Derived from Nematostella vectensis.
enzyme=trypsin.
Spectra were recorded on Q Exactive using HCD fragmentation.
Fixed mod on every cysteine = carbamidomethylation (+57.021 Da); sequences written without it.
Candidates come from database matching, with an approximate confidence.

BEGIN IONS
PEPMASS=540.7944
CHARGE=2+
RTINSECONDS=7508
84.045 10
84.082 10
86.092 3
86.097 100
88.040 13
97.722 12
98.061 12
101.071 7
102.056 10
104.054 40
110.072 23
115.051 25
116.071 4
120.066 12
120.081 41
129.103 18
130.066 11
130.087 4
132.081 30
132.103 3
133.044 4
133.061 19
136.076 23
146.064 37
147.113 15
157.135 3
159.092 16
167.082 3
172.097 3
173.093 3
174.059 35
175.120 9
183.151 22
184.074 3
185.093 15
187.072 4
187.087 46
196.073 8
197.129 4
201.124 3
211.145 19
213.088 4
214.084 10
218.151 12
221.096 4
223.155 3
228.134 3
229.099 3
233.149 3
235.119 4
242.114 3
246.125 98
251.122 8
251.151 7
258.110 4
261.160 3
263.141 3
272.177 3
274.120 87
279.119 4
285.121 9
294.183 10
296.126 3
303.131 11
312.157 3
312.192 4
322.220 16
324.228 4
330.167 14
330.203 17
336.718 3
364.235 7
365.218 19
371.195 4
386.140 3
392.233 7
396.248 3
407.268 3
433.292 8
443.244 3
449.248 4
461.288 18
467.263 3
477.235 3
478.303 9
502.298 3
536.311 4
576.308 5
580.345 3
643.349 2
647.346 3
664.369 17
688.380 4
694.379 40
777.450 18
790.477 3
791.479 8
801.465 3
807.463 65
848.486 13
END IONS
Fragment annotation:
imm(E-H2O) 84.045
imm(K-NH3) 84.082
imm(L/I) 86.097
imm(E) 102.056
imm(F) 120.081
y(1)-H2O 129.103
y(1)-NH3 130.087
y(1) 147.113
imm(W) 159.092
y(2)-NH3 201.124
y(2) 218.151
a(2) 246.125
b(2) 274.120
int. LSE-H2O 312.157
int. LSE 330.167
y(3) 365.218
int. SEIF 477.235
y(4) 478.303
y(6) 694.379
y(7) 807.463
Possible peptides:
  SWLSEIFAK [99%]
PTMs: none; Calculated monoisotopic mass: 1079.5651 Da; Error: +8.4 ppm; Matched intensity: 44%; Backbone bonds with an ion: 6 of 8; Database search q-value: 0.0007; Protein: Uncharacterized protein (NEMVEDRAFT_v1g247680, A7SVQ6); Location: 583-591; Protein's organism: Nematostella vectensis; Measured neutral mass: 1079.574 Da